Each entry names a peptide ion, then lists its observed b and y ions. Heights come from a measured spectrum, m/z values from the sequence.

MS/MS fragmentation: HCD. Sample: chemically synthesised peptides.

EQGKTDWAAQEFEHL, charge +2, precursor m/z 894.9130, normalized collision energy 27
(258.108 22) "b2"; (269.161 100) "y2";
(315.130 6) "b3"; (398.203 25) "y3";
(443.225 8) "b4"; (544.273 11) "b5";
(545.272 31) "y4"; (623.280 6) "y10²⁺";
(659.299 29) "b6"; (674.314 27) "y5";
(737.852 11) "y12²⁺"; (766.362 59) "y13²⁺";
(802.373 32) "y6"; (829.366 48) "b14²⁺";
(830.392 13) "y14²⁺"; (845.379 13) "b7";
(873.410 61) "y7"; (916.416 18) "b8";
(944.447 62) "y8"; (987.453 15) "b9";
(1115.512 7) "b10"; (1130.526 49) "y9";
(1244.554 15) "b11"; (1245.553 39) "y10";
(1346.601 84) "y11"; (1391.623 11) "b12";
(1474.696 7) "y12"; (1520.665 30) "b13";
(1531.718 24) "y13"

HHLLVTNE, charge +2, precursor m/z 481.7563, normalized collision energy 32
(148.060 33) "y1"; (251.150 22) "b4²⁺";
(262.103 35) "y2"; (275.125 83) "b2";
(300.684 7) "b5²⁺"; (351.208 9) "b6²⁺";
(363.151 9) "y3"; (388.209 51) "b3";
(408.230 2) "b7²⁺"; (501.293 100) "b4";
(600.362 52) "b5"; (701.409 11) "b6";
(815.452 7) "b7"

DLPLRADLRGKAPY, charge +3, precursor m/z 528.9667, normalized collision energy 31
(182.081 7) "y1"; (229.118 3) "b2";
(279.134 29) "y2"; (350.171 2) "y3";
(402.740 100) "y7²⁺"; (554.317 1) "b10²⁺";
(618.365 6) "b11²⁺"; (653.883 15) "b12²⁺";
(666.393 10) "b6"; (678.891 30) "y12²⁺";
(781.420 39) "b7"

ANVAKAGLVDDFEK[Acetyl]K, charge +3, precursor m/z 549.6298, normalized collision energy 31
(147.113 7) "y1"; (186.087 67) "b2";
(285.156 17) "b3"; (297.168 4) "y4²⁺";
(317.218 45) "y2"; (356.193 6) "b4";
(446.261 19) "y3"; (461.729 3) "y7²⁺";
(484.288 2) "b5"; (555.325 3) "b6";
(593.329 40) "y4"; (612.346 8) "b7";
(646.348 29) "y11²⁺"; (681.867 50) "y12²⁺";
(708.356 47) "y5"; (725.430 35) "b8";
(731.401 29) "y13²⁺"; (788.422 6) "y14²⁺";
(823.383 100) "y6"; (922.452 25) "y7";
(1035.536 5) "y8"; (1054.553 3) "b11";
(1092.557 22) "y9"; (1163.594 30) "y10";
(1291.689 2) "y11"

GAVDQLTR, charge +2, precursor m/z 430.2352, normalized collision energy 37
(129.066 18) "b2"; (175.119 40) "y1";
(228.134 5) "b3"; (276.167 20) "y2";
(343.161 8) "b4"; (389.251 24) "y3";
(517.309 72) "y4"; (632.336 100) "y5";
(731.405 25) "y6"

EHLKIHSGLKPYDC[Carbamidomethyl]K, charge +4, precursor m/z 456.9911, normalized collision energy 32
(147.113 30) "y1"; (267.109 40) "b2";
(307.143 100) "y2"; (341.647 74) "y5²⁺";
(379.719 4) "b6²⁺"; (380.193 8) "b3";
(402.197 12) "y10³⁺"; (405.694 6) "y6²⁺";
(422.170 23) "y3"; (439.892 6) "y11³⁺";
(451.746 4) "b8²⁺"; (482.590 14) "y12³⁺";
(490.747 7) "y8²⁺"; (506.940 6) "b13³⁺";
(508.288 12) "b4"; (520.285 24) "y13³⁺";
(534.263 38) "y9²⁺"; (560.284 16) "b14³⁺";
(565.971 9) "y14³⁺"; (585.234 43) "y4";
(602.793 21) "y10²⁺"; (659.335 20) "y11²⁺";
(682.286 81) "y5"; (723.382 7) "y12²⁺";
(758.431 3) "b6"; (810.381 6) "y6";
(1067.519 6) "y9"

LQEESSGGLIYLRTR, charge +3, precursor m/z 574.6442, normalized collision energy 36
(175.119 11) "y1"; (242.150 21) "b2";
(276.167 4) "y2"; (354.711 3) "y5²⁺";
(371.193 4) "b3"; (411.253 6) "y6²⁺";
(467.795 2) "y7²⁺"; (496.306 7) "y8²⁺";
(524.817 17) "y9²⁺"; (545.352 2) "y4";
(568.333 23) "y10²⁺"; (611.849 48) "y11²⁺";
(676.370 45) "y12²⁺"; (708.415 6) "y5";
(740.891 100) "y13²⁺"; (804.921 11) "y14²⁺";
(821.499 4) "y6"; (1048.626 2) "y9";
(1222.690 2) "y11"